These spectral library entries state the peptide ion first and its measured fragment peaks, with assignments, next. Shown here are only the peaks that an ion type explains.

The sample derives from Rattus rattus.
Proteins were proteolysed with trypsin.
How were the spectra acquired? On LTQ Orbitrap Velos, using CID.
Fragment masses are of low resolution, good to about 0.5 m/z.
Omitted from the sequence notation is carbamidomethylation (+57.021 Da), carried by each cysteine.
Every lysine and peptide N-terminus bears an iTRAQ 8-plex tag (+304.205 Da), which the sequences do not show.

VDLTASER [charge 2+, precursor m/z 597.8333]
175.13 (6) [y1] | 304.32 (10) [y2] | 374.25 (5) [y3-NH3] | 376.45 (12) [a1]
404.36 (49) [b1] | 405.31 (7) [b1 13C] | 462.26 (10) [y4] | 519.29 (68) [b2]
520.40 (12) [b2 13C] | 563.32 (17) [y5] | 632.49 (8) [b3] | 658.49 (7) [y6-H2O]
676.37 (100) [y6] | 677.37 (29) [y6 13C] | 715.55 (8) [b4-H2O] | 733.59 (6) [b4]
786.59 (5) [b5-H2O] | 791.45 (79) [y7] | 792.60 (23) [y7 13C] | 804.52 (11) [b5]
1020.58 (8) [b7]
Confidence in the match: 99%